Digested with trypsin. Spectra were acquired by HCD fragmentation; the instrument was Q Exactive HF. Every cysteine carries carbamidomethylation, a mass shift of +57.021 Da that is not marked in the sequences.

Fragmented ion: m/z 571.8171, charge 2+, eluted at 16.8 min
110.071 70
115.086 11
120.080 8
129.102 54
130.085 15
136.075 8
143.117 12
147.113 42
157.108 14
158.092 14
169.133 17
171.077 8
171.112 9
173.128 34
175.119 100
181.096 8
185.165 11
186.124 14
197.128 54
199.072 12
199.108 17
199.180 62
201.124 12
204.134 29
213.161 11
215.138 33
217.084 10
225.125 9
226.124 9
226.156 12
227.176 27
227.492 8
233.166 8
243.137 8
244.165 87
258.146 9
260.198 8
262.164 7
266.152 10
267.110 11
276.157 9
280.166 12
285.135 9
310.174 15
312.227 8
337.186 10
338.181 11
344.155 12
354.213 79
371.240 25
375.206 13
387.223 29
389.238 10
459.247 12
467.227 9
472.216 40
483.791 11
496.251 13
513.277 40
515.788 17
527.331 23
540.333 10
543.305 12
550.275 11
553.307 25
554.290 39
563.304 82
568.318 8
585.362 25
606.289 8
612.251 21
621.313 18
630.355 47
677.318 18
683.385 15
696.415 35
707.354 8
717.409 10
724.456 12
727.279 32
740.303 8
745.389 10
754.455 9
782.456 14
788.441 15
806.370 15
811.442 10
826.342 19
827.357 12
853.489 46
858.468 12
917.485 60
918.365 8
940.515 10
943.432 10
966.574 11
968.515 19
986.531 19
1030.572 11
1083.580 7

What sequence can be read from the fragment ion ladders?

The precursor appears at m/z 571.8171 with charge 2+; its neutral mass is 1141.620 Da.

The y ladder begins at 19.018 (water plus a proton) and is read from the C-terminus:
y1 175.119: +156.101 = R
y? 630.355: +455.236 = residues left unassigned
y? 745.389: +115.034 = D
y? 858.468: +113.079 = L/I
y? 986.531: +128.063 = Q
From the final y ion to the whole peptide (MH+): 156.10 = R

From a start of one proton (1.007), the b ions read from the N-terminal end:
b? 513.277: +512.270 = residues left unassigned
b? 683.385: +170.108 = a gap that could be A + V, or G + L/I
b? 782.456: +99.071 = V
b? 968.515: +186.059 = a gap that could be A + D, or E + G
Going from the last b ion to the whole peptide (MH+ minus water): 156.10 = R

So far the sequence reads RQLD[170.108]V[186.059]R, with masses in place of the unread parts. L is written for L/I.

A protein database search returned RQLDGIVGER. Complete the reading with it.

GI weighs 170.106, for the gap of 170.108.
GE weighs 186.064, for the gap of 186.059.
Total: 1141.620 Da calculated, 1141.620 Da from the precursor.

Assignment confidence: very high
Peak labels:
m/z 175.119: y1
m/z 563.304: prec-NH3^2
m/z 630.355: y6
m/z 513.277: b4
m/z 986.531: y9
m/z 968.515: b9
m/z 683.385: b6
m/z 782.456: b7
m/z 157.108: y1-H2O
m/z 158.092: y1-NH3
m/z 496.251: b4-NH3
m/z 858.468: y8
m/z 344.155: y3-NH3
m/z 940.515: a9
m/z 745.389: y7
m/z 754.455: a7